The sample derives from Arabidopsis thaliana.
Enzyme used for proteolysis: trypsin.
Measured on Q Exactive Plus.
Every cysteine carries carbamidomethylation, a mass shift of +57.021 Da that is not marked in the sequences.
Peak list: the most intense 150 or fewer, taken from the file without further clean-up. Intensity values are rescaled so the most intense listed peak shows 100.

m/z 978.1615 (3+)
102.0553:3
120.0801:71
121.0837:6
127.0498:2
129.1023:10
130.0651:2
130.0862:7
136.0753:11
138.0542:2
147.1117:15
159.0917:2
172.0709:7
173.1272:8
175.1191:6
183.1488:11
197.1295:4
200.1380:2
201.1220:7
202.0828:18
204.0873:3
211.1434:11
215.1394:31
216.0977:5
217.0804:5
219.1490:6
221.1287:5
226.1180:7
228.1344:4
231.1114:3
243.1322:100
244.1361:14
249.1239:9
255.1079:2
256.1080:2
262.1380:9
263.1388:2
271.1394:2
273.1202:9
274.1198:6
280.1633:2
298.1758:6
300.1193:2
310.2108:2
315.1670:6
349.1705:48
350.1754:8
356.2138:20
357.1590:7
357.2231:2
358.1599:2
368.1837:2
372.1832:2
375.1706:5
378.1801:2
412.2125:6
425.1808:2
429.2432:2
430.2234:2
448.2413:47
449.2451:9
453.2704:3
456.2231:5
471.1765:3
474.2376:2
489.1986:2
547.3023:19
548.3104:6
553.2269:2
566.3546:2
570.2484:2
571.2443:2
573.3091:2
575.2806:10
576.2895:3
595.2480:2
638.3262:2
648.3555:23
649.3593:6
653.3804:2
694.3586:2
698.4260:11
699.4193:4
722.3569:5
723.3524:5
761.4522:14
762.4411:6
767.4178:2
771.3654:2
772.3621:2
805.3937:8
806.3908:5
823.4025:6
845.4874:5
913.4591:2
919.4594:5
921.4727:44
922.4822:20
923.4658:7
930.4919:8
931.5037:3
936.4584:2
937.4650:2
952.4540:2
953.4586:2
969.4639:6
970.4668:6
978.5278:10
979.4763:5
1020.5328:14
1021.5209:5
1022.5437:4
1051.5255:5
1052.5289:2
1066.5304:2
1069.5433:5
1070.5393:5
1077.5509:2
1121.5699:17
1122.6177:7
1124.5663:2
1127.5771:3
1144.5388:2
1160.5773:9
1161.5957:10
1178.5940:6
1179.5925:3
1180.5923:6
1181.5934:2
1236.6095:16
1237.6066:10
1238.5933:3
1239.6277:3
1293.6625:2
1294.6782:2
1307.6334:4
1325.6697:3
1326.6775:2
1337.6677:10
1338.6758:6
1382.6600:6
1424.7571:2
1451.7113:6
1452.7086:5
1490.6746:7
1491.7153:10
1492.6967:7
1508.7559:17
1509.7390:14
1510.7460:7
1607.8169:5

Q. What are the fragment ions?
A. y1 +K (147.1117), y2 +D (262.1380), y3 +S (349.1705), y4 +V (448.2413), y5 +V (547.3023), y6 +T (648.3555), y7 +L (761.4522), y8 +C (921.4727), y9 +V (1020.5328), y10 +T (1121.5699), y11 +D (1236.6095), y12 +T (1337.6677), y13 +N (1451.7113), y14 +G (1508.7559), y15 +V (1607.8169), b2 +LE (243.1322), b3 +L (356.2138), b4 +P (453.2704), b5 +L (566.3546), b6 +S (653.3804), b7 +N (767.4178), b8 +Y (930.4919), b9 +F (1077.5509), b10 +T (1178.5940), b11 +F (1325.6697), b12 +V (1424.7571), y1-H2O (129.1023), y1-NH3 (130.0862), y4-H2O (430.2234), y14-NH3 (1491.7153), y17-H2O++ (919.4594), b8-NH3 (913.4591), b10-H2O (1160.5773), b10-NH3 (1161.5957), a2 (215.1394), int. GN (172.0709), int. LS-CO (173.1272), int. LP-CO (183.1488), int. LS (201.1220), int. SN (202.0828), int. LP (211.1434), int. NT (216.0977), int. TD (217.0804), int. FT-CO (221.1287), int. FT-H2O (231.1114), int. FT (249.1239), int. GNT-H2O (255.1079), int. VGN (271.1394), int. GNT (273.1202), int. CL (274.1198), int. PLS-H2O (280.1633), int. PLS (298.1758), int. LSN (315.1670), int. CLT-H2O (357.1590), int. CLT (375.1706), int. NYF (425.1808), int. TVCL (474.2376), int. PLSNY (575.2806), Imm-E (102.0553), Imm-F (120.0801), Imm-Y (136.0753), Imm-F iso1 (121.0837), b2 iso1 (244.1361), y2 iso1 (263.1388), y3 iso1 (350.1754), int. CLT-H2O iso1 (358.1599), y4 iso1 (449.2451), y5 iso1 (548.3104), int. PLSNY iso1 (576.2895), y6 iso1 (649.3593), y8 iso1 (922.4822), b8 iso1 (931.5037), b10 iso1 (1179.5925), y11 iso1 (1237.6066), b11 iso1 (1326.6775), y12 iso1 (1338.6758), y13 iso1 (1452.7086)

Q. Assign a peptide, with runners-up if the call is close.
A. LELPLSNYFTFVGNTDTVCLTVVSDK (prob. 99%)

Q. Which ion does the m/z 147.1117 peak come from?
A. For m/z 147.1117, the assignment is y1: the last residue (K), charge 1+.

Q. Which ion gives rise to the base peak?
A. m/z 243.1322 represents b2, namely the first 2 residues (LE), charge 1+.

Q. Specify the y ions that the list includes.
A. y1, y2, y3, y4, y5, y6, y7, y8, y9, y10, y11, y12, y13, y14 and y15.

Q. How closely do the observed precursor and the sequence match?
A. Expected m/z 978.1598; deviation +1.7 ppm.